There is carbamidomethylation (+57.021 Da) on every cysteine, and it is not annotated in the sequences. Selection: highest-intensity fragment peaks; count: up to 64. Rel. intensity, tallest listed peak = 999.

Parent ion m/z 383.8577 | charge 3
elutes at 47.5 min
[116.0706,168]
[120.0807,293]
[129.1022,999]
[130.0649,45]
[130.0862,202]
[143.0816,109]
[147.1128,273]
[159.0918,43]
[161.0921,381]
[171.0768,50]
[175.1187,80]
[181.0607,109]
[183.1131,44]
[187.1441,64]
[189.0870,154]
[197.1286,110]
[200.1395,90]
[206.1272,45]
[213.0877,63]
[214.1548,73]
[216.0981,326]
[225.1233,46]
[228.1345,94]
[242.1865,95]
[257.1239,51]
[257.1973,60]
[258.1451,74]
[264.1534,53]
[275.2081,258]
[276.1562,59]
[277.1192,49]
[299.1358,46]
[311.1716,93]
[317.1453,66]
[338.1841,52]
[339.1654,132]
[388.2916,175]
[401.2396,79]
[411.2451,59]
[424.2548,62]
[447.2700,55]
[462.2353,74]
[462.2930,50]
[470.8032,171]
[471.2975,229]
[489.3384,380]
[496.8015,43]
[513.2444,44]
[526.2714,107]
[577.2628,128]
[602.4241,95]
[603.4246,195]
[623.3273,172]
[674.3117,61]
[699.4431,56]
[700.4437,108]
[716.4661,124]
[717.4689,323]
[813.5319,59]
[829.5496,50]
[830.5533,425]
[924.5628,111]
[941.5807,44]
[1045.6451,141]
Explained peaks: y1 +K 147.1128 | y2 +E 276.1562 | y3 +W 462.2353 | y4 +D 577.2628 | y5 +P 674.3117 | b2 +AK 200.1395 | y1-18 129.1022 | y1-17 130.0862 | y2-18 258.1451 | b2-17 183.1131 | imm F 120.0807 | imm W 159.0918
Top hit: AKFEPDWEK
Assignment confidence: confident, 98%
Modifications: none
Explained intensity: 27%
Order not shown by the fragments: A1-K2, F3-E4

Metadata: Protease for the digest: trypsin. These spectra were measured on Orbitrap Exploris 480.